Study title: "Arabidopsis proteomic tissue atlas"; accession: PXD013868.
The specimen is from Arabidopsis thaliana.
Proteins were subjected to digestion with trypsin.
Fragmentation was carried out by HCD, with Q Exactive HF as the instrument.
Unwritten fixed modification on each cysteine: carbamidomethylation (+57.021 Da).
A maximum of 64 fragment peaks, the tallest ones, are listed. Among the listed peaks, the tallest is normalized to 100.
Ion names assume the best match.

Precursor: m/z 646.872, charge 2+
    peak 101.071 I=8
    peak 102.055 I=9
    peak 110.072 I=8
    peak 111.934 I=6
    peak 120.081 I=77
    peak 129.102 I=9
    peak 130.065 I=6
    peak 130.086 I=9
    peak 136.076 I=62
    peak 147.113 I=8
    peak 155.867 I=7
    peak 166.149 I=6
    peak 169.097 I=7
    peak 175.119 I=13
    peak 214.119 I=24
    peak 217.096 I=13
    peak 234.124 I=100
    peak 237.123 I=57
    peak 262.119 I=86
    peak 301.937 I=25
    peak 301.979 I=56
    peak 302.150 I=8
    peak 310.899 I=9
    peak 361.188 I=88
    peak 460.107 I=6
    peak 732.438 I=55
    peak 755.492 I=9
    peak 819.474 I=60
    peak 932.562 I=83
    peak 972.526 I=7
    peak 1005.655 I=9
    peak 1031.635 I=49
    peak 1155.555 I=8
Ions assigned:
- y(1), 175.12
- y(6), 732.44
- y(7), 819.47
- y(8), 932.56
- y(9), 1031.64
- b(2), 262.12
- b(3), 361.19
- a(2), 234.12
- immonium F, 120.08
Leading candidate: NFVLSPLFSLR - confident, 99%
Chemical formula: C62H97N15O15 | Intensity explained: 62% | Measured neutral mass: 1291.729 Da